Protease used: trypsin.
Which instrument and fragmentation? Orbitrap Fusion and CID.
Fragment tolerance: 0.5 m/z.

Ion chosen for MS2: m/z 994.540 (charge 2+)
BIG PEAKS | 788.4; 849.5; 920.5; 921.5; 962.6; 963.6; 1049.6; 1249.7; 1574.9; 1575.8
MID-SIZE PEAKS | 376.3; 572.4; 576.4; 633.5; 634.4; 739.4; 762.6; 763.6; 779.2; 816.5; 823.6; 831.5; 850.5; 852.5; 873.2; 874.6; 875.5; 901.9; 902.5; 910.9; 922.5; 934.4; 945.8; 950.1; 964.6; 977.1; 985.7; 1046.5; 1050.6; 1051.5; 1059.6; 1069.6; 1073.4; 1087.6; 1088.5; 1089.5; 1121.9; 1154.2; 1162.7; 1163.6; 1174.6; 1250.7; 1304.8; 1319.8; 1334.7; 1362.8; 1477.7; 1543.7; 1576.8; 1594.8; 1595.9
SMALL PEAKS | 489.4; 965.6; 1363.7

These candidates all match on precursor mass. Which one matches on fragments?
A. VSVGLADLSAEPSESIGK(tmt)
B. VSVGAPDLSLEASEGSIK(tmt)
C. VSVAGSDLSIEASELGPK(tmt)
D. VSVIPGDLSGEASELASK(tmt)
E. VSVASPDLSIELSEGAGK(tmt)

(B)

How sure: 0.99
Assigned peaks: 376.3 -> y1; 489.4 -> y2; 576.4 -> y3; 633.5 -> y4; 634.4 -> y4 isotope; 739.4 -> b8; 823.6 -> y14^2; 831.5 -> y6-H2O; 849.5 -> y6; 850.5 -> y6 isotope; 902.5 -> y7-H2O; 920.5 -> y7; 921.5 -> b10-H2O; 922.5 -> b10-H2O isotope; 985.7 -> prec-H2O^2; 1049.6 -> y8; 1162.7 -> y9; 1163.6 -> y9 isotope; 1249.7 -> y10; 1250.7 -> y10 isotope; 1362.8 -> y11; 1363.7 -> y11 isotope; 1477.7 -> y12; 1574.9 -> y13; 1594.8 -> b17-H2O